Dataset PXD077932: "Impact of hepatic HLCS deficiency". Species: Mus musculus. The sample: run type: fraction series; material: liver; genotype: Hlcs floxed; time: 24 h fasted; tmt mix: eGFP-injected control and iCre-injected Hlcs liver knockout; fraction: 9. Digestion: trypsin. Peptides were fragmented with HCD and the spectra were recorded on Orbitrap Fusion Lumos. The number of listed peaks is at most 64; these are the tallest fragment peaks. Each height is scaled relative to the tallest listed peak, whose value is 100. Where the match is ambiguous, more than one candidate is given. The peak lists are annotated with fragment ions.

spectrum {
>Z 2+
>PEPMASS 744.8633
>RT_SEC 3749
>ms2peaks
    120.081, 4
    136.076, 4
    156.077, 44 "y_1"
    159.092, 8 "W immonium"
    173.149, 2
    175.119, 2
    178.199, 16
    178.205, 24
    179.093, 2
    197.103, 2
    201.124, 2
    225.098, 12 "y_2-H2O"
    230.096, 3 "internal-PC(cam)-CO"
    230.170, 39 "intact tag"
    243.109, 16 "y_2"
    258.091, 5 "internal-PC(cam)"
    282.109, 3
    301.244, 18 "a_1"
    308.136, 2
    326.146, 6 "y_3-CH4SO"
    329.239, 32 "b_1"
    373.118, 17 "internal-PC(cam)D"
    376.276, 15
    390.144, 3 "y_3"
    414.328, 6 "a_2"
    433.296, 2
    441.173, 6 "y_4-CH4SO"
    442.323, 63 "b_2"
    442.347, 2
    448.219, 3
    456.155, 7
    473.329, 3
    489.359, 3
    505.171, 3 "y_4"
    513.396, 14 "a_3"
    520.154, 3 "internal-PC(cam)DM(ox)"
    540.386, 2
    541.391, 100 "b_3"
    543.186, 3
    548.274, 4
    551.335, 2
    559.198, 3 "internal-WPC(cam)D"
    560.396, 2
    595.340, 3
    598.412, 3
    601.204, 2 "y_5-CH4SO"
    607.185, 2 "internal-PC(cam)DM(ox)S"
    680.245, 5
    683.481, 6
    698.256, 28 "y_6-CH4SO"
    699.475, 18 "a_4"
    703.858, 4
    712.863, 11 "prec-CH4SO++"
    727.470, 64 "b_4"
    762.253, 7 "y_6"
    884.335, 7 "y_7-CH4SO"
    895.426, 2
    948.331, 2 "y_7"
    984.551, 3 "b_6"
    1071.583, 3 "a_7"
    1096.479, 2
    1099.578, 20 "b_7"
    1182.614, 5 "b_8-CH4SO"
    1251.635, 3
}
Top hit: (tmt)-VLVWPC(cam)DM(ox)SH
Posterior probability: 99%
Mods: a TMT 6/10/11-plex tag on the N-terminus, carbamidomethylation on C6 and oxidation on M8
Calculated monoisotopic mass: 1487.7104 Da
Precursor mass error: +1.1 ppm
Cleavages seen: 8 of 9
Protein: UDP-glucuronosyltransferase 2A3 (Ugt2a3, Q8BWQ1)
Protein's organism: Mus musculus
Cleavage: one end was not made by the enzyme
Residues whose order the peaks leave open: P5-C6